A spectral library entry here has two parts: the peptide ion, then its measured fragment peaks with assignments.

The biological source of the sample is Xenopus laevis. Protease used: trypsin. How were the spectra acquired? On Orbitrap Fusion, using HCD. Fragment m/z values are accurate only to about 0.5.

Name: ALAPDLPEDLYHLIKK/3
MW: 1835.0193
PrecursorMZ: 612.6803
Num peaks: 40
129.09 249
136.11 161 imm(Y)
157.04 900 a2
175.07 247
185.16 999 b2
187.13 237
201.10 194
213.03 676
275.15 166 y2
284.06 187
326.10 353
355.03 353
356.06 285
357.01 737
358.09 237
457.96 157 y7++
485.16 290
486.18 282
501.49 186 y4
527.58 457 y13+++
528.22 193
618.36 161
628.42 706 y10++
685.00 389 y11++
690.34 245
742.26 154 y12++
743.09 151
776.30 320
777.39 478
791.19 478 y13++
847.49 211
848.41 235
868.37 171
919.47 170
981.45 173
986.57 247
1022.42 163
1109.55 244
1255.64 519 y10
1256.65 440 y10 13C
Estimated probability: 99%

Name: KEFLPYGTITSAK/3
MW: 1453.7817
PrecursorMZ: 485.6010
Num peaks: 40
129.08 976 y1-H2O
130.18 422
136.07 999 imm(Y)
147.09 355 y1
173.11 459
185.13 314
233.11 249
242.19 209
243.15 182
258.15 386 b2
261.18 172
262.15 216
305.12 268 y3
355.12 235
371.21 198
373.14 168
385.10 211
387.10 184 b3-H2O
406.26 603 y4
448.11 314
460.35 266
468.15 269
502.22 264 y5-NH3
518.22 892 b4
519.25 582 y5
520.35 226 y5 13C
561.21 182
587.29 239 a5
615.35 414 b5
620.35 197 y6
659.29 262
660.26 224
677.37 684 y7
698.35 221
707.15 146
772.30 200
797.38 262
799.35 117
822.33 283
840.42 257 y8
Estimated probability: 99%